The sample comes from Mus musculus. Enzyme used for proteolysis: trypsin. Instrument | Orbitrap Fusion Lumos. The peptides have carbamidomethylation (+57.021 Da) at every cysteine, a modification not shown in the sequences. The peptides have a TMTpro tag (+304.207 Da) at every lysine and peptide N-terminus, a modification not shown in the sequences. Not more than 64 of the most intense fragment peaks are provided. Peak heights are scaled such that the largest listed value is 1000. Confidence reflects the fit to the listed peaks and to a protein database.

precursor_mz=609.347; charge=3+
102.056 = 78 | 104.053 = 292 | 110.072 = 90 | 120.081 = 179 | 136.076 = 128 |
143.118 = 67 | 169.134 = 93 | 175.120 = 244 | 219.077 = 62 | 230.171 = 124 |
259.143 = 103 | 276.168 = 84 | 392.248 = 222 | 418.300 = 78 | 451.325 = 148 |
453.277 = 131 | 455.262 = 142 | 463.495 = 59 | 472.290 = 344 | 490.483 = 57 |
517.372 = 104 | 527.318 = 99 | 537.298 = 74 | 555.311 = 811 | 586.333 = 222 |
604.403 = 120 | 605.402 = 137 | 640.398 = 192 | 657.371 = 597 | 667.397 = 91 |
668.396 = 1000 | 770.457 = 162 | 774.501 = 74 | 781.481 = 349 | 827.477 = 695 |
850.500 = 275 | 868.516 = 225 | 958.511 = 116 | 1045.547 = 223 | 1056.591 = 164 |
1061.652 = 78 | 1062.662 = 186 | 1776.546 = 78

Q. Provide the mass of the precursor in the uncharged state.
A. With 1.00728 as the proton mass, (m/z − 1.00728) × 3 = 1825.019 Da.

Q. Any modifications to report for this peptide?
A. No, there is none to report.

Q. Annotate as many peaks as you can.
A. 175.120 y1, 276.168 y2, 472.290 y4, 586.333 y5, 657.371 y6, 770.457 y7, 827.477 y8, 958.511 y9, 1045.547 y10, 392.248 b1, 555.311 b2, 668.396 b3, 781.481 b4, 868.516 b5, 259.143 y2-NH3, 455.262 y4-NH3, 537.298 b2-H2O, 850.500 b5-H2O, 527.318 a2, 640.398 a3, 104.053 immonium M, 136.076 immonium Y

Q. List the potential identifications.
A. SYLLSMGIANPVTR
How sure: near certain
Other contenders: none

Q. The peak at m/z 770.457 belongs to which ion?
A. Peak m/z 770.457 -> y7: the last 7 residues (IANPVTR), charge 1+.